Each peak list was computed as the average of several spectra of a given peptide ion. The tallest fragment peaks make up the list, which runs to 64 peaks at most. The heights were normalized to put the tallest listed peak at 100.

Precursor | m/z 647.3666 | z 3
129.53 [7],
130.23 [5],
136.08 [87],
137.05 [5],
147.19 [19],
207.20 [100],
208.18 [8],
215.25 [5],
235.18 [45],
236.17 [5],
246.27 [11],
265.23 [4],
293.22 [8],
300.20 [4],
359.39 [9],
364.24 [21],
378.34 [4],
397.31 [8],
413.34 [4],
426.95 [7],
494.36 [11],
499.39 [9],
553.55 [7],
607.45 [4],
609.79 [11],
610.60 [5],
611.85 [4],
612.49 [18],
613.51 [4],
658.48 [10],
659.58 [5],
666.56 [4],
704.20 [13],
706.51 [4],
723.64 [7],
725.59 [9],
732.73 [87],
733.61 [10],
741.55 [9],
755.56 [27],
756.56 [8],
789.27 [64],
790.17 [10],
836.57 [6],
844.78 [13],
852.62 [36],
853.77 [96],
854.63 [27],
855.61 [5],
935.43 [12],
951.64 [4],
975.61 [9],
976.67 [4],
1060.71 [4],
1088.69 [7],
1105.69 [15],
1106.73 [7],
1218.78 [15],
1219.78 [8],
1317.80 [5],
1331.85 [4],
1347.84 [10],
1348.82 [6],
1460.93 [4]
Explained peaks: 130.23 [y1-NH3], 136.08 [imm. Y], 147.19 [y1], 207.20 [a2], 235.18 [b2], 246.27 [y2], 359.39 [y3], 364.24 [b3], 378.34 [y7^2], 426.95 [y8^2], 611.85 [y11^2], 658.48 [y6], 659.58 [y6 M+1], 704.20 [y13^2], 723.64 [y14-H2O^2], 732.73 [y14^2], 755.56 [y7], 756.56 [y7 M+1], 789.27 [y15^2], 844.78 [y16-H2O^2], 852.62 [y8], 853.77 [y16^2], 935.43 [y17^2], 975.61 [b9], 976.67 [b9 M+1], 1088.69 [b10]
Likeliest peptide: AYELGLATRLPPPSDLVK, very strong
Modified residues: none
Chemical formula: C89H146N22O26
Calculated monoisotopic mass: 1939.0779 Da
Intensity explained: 71%
Backbone bonds with an ion: 13 of 17
Protein match: NADP-dependent malic enzyme, chloroplastic (MOD1, P16243)
Protein positions: 604-621

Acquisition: The material is from Zea mays. The technique used to fragment the peptides was HCD. Fragments were measured at unit resolution, so match them within 0.5 m/z.